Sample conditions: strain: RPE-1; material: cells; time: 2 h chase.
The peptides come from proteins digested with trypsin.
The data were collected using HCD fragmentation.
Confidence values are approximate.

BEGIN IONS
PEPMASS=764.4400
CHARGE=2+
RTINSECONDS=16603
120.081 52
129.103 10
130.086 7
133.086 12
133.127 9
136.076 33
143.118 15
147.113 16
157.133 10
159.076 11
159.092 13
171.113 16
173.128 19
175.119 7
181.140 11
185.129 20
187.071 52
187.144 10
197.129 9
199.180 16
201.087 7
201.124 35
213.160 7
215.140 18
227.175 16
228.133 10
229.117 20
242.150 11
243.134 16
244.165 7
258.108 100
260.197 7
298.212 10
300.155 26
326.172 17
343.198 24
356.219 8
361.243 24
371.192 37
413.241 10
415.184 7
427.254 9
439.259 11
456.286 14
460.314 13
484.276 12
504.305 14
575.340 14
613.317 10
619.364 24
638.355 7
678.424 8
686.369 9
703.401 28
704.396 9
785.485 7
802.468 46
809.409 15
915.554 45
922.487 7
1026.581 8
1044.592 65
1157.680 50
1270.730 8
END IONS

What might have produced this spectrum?
GEALLELVQDVTLK
Certainty: 0.99

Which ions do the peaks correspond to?
| m/z | ion |
|---|---|
| 129.103 | y1-H2O |
| 130.086 | y1-NH3 |
| 147.113 | y1 |
| 157.133 | internal AL-CO |
| 159.076 | a2 |
| 173.128 | internal VT-CO |
| 185.129 | internal AL |
| 187.071 | b2 |
| 187.144 | internal TL-CO |
| 197.129 | internal TL-H2O |
| 199.180 | internal LL-CO |
| 201.087 | internal EA |
| 201.124 | internal VT |
| 213.160 | internal LV |
| 215.140 | internal TL |
| 227.175 | internal LL |
| 228.133 | internal VQ |
| 243.134 | internal LE |
| 258.108 | b3 |
| 260.197 | y2 |
| 298.212 | internal ALL |
| 343.198 | a4 |
| 356.219 | internal LLE |
| 361.243 | y3 |
| 371.192 | b4 |
| 427.254 | internal EALL |
| 460.314 | y4 |
| 484.276 | b5 |
| 575.340 | y5 |
| 613.317 | b6 |
| 686.369 | y6-NH3 |
| 703.401 | y6 |
| 802.468 | y7 |
| 915.554 | y8 |
| 1026.581 | y9-H2O |
| 1044.592 | y9 |
| 1157.680 | y10 |